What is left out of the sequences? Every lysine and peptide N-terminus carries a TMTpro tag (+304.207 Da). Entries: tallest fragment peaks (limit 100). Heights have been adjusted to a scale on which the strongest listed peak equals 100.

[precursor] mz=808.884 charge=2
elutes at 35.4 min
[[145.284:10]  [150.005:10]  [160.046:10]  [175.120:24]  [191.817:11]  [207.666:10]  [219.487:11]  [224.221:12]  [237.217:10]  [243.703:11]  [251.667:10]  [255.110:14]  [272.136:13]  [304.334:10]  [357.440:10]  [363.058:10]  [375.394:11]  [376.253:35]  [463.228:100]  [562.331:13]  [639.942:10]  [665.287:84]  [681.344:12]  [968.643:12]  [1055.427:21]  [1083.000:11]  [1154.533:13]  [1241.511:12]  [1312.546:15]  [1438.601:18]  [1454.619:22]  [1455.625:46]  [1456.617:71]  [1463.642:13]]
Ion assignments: y1 175.120, y4 463.228, y6 665.287, y10 1055.427, y11 1241.511, b1 376.253, b2 562.331, b8 1154.533, y2-17 272.136
Peptide call: AWSSTDSDSSNR 90%
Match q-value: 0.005; Observed mass: 1615.753 Da; Residues the ladder does not order: S3-D6, S7-D8, S9-N11

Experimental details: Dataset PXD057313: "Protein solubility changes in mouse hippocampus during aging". The sample is from Mus musculus. Experimental condition: run type: fraction series; material: hippocampus; fraction: 34. The digestion used trypsin. Data were collected with HCD fragmentation on Orbitrap Exploris 480.